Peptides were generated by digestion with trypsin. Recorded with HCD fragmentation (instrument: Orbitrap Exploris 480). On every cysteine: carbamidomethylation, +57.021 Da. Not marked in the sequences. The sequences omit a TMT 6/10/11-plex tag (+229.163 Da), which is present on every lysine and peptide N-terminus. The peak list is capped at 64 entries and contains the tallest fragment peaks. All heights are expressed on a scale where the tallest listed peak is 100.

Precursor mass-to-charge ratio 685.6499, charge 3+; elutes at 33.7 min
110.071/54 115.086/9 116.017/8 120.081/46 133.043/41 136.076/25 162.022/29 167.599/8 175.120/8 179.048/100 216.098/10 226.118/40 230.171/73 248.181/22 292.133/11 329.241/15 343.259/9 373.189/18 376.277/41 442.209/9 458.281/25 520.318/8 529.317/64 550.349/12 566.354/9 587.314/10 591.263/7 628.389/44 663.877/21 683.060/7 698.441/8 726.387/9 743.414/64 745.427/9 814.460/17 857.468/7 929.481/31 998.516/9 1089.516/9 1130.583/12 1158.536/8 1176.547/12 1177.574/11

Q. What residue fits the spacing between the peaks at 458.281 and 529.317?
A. The difference is 71.036, which corresponds to alanine (A), residue mass 71.037.

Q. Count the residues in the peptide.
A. Length: 16 residues.

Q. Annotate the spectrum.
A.
| m/z | ion |
|---|---|
| 179.048 | y1 +C |
| 292.133 | y2 +I |
| 329.241 | b1 +V |
| 458.281 | b2 +E |
| 529.317 | b3 +A |
| 628.389 | b4 +V |
| 743.414 | b5 +D |
| 814.460 | b6 +A |
| 929.481 | b7 +D |
| 1089.516 | b8 +C |
| 1176.547 | b9 +S |
| 1158.536 | b9-H2O |
| 216.098 | internal SQ |
| 226.118 | internal PQ |
| 373.189 | internal PQF |
| 120.081 | imm F |
| 133.043 | imm C(cam) |
| 230.171 | cleaved tag |

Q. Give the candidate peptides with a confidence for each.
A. VEAVDADCSPQFSQIC
Match probability: 0.99